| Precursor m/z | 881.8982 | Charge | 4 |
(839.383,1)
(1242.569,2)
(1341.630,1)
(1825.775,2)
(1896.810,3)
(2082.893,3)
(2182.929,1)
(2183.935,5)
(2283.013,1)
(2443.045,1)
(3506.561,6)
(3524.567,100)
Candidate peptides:
1. LQRPQTWGDC[Carbamidomethyl]VTWAC[Carbamidomethyl]HHWHTQYC[Carbamidomethyl]NNIR 0.90
PTMs: carbamidomethylation on C10, carbamidomethylation on C15 and carbamidomethylation on C23
Formula: C153H218N50O42S3
Monoisotopic mass: 3523.5622 Da
Mass error: +0.4 ppm
Intensity explained: 94%
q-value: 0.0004
Protein's organism: Mus musculus
Cleavage: one end was not made by the enzyme
Order taken from the database: L1-D9, C15-Q21, Y22-R27
Ion assignments:
* 839.383 = y6
* 1242.569 = b10
* 1341.630 = b11
* 1825.775 = y13
* 1896.810 = y14
* 2082.893 = y15
* 2183.935 = y16
* 2283.013 = y17
* 2443.045 = y18
* 3524.567 = prec

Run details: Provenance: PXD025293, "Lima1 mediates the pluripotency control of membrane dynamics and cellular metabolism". The sample material stems from Mus musculus. Sample details: treatment: proximity-dependent biotinylation of Lima1 interactors; extract: anti-biotin antibody enrichment of biotinylated peptides. The protease used was trypsin. The instrument in this experiment was timsTOF Pro. Note that fragments of known charge are reported as if singly charged.